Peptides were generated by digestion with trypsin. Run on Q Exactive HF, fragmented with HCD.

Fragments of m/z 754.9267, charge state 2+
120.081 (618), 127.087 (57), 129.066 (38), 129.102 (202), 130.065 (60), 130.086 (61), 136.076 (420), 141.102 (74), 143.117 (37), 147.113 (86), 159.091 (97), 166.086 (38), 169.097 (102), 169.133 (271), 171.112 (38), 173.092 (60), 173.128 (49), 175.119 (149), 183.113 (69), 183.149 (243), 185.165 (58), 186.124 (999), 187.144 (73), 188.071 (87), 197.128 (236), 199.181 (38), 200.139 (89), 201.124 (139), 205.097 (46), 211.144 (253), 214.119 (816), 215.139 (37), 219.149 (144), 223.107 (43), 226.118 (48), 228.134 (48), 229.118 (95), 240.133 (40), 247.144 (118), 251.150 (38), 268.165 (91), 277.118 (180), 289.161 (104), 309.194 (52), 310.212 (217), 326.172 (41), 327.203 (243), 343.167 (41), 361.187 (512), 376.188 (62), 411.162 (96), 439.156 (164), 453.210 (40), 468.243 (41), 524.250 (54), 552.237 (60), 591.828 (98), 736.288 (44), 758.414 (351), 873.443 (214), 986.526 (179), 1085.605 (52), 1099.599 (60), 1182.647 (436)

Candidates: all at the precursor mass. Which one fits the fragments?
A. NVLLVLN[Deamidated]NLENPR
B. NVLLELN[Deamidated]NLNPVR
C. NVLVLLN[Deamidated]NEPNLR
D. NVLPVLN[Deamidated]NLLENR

Option D. Ion matches (b and y): 5 for A, 5 for B, 5 for C and 10 for D.

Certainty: secure
Fragment assignments:
m/z 186.12: a2
m/z 214.12: b2
m/z 1182.65: y10
m/z 758.41: y6
m/z 327.20: b3
m/z 310.21: VLP internal
m/z 873.44: y7
m/z 986.53: y8
m/z 175.12: y1
m/z 289.16: y2
m/z 591.83: y10++
m/z 1085.61: y9
m/z 309.19: b3-H2O